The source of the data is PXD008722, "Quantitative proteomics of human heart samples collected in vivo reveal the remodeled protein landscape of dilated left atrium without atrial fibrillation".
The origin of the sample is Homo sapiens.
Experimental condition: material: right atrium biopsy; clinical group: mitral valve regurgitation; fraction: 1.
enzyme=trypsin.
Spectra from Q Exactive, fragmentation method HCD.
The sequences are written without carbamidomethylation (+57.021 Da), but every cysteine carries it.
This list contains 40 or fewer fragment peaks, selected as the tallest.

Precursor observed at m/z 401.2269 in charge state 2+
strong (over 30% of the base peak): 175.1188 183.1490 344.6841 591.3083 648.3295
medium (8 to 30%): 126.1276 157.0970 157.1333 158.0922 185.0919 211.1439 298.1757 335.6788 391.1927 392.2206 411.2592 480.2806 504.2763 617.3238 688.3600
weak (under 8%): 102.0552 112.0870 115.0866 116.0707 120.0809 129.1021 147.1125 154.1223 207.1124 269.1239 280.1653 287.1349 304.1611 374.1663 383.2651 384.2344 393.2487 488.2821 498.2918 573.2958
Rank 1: IPSSELR, probability 0.80; or IPSSLER, probability 0.10
The order of two neighbouring residues is in doubt.
Neutral mass: 800.439 Da
Fragment ions under the best match: Imm-E (102.0552); Imm-R-NH3 (112.0870); int(PS-CO) (157.0970); y1-NH3 (158.0922); y1 (175.1188); a2 (183.1490); int(PS) (185.0919); b2 (211.1439); b3-H2O (280.1653); b3 (298.1757); y6-H2O++ (335.6788); y6++ (344.6841); parent-H2O++ (392.2206); y4 (504.2763); y5-H2O (573.2958); y5 (591.3083); y6 (688.3600)